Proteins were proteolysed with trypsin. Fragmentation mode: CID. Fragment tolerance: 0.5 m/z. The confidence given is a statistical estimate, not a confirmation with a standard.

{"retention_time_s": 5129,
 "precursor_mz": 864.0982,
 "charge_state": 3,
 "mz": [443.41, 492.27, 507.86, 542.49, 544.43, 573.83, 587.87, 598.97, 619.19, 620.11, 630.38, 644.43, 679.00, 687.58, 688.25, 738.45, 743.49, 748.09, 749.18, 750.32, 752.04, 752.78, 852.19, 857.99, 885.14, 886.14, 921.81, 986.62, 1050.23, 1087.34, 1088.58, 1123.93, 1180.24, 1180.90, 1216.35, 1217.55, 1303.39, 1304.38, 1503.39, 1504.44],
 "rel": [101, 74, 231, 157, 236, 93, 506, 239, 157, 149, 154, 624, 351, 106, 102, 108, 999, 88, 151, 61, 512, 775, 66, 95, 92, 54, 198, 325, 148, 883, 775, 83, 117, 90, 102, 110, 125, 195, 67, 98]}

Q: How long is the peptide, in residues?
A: A total of 19 residues.

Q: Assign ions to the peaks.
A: y4 at 492.27, y5 +Q at 620.11, y6 +E at 749.18, y9 +PQL at 1087.34, y9++ at 544.43, y10 +E at 1216.35, y11 +S at 1303.39, y16++ at 986.62, y18+++ +LE at 738.45, b3 +[TMT6plex]-FLE at 619.19, b4 +E at 748.09, b5 +H at 885.14, b6++ +E at 507.86, b7++ +C[Carbamidomethyl] at 587.87, b8++ +L at 644.43, b9++ +S at 687.58, b10 +E at 1503.39, b10++ at 752.78, b16++ at 1123.93, b17++ +L at 1180.24, y15++ or b13++ at 921.81, p-H2O+++ at 857.99, y6 M+1 at 750.32, b5 M+1 at 886.14

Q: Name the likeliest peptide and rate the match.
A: [TMT6plex]-FLEEHEC[Carbamidomethyl]LSEPQLEQFLGR (high, 99%)

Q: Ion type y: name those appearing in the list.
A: y4, y5, y6, y9, y10, y11, y16 and y18.

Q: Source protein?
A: Potassium channel subfamily K member 1 (Kcnk1, O08581), residues 63 to 81.